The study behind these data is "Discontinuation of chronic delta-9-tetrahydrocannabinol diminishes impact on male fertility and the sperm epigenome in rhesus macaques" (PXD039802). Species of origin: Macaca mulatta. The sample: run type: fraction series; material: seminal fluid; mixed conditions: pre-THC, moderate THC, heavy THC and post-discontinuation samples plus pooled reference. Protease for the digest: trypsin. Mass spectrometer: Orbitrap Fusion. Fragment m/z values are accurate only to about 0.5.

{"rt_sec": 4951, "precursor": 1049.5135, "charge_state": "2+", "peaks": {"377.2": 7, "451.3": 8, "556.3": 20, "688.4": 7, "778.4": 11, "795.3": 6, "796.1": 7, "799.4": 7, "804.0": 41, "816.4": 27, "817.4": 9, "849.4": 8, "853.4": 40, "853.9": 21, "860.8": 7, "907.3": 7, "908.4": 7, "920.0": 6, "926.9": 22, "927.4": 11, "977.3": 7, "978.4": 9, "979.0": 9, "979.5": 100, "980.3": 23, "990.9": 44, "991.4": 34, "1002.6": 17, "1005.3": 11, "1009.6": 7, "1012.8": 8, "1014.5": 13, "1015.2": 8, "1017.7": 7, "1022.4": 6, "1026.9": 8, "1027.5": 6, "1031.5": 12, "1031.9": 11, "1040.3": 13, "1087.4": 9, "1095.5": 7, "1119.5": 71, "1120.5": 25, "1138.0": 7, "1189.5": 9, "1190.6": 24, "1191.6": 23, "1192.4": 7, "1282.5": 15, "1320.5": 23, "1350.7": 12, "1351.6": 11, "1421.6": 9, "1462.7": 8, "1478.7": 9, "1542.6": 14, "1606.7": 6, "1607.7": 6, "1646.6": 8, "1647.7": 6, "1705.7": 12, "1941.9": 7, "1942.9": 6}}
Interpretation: [+304.2071]-HNPYYPEDTGQVFQV
Est. probability: 98%
Modifications: a TMTpro tag on the N-terminus | Calculated monoisotopic mass: 2097.0128 Da | Error: -0.2 ppm | Matched intensity: 57% | Bonds covered: 11 of 14 | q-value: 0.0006 | Order not fixed by the main ion series: H1-N2, P3-Y4, E7-D8
Peak labels: 778.4 y7; 1022.4 y9; 1119.5 y10; 1282.5 y11; 1542.6 y13; 556.3 b2; 816.4 b4; 979.5 b5; 1320.5 b8; 1421.6 b9; 1478.7 b10; 1606.7 b11; 804.0 b11^2; 1705.7 b12; 853.4 b12^2; 926.9 b13^2; 990.9 b14^2; 799.4 b4-17; 1040.3 precursor-18^2; 817.4 b4 13C; 980.3 b5 13C; 1120.5 y10 13C; 1607.7 b11 13C